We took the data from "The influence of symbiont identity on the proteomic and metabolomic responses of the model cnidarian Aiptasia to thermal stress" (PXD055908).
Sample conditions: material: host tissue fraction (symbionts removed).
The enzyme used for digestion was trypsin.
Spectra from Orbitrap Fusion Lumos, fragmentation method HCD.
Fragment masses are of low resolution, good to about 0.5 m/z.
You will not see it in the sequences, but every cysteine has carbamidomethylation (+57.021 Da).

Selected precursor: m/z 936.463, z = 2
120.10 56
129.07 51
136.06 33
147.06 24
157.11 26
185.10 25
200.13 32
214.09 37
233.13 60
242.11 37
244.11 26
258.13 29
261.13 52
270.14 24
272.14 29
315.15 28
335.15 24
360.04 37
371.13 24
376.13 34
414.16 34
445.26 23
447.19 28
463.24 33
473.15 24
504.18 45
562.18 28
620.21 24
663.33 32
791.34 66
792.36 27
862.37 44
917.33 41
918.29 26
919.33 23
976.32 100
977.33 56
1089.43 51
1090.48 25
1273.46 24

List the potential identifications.
FLDEDYINAGATVQSTK
Estimated confidence: 0.90

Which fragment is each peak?
y1 147.06 | y3 335.15 | y4 463.24 | y5 562.18 | y6 663.33 | y8 791.34 | y9 862.37 | y10 976.32 | y11 1089.43 | b2 261.13 | b3 376.13 | b5 620.21 | y1-H2O 129.07 | y4-H2O 445.26 | a2 233.13 | immonium Y 136.06 | y8 M+1 792.36 | y10 M+1 977.33 | y11 M+1 1090.48

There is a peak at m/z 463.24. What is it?
m/z 463.24 represents y4, namely the last 4 residues (QSTK), charge 1+.

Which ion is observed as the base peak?
The annotation at m/z 976.32 is y10, which stands for the last 10 residues (NAGATVQSTK), charge 1+.

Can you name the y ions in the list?
y1, y3, y4, y5, y6, y8, y9, y10 and y11.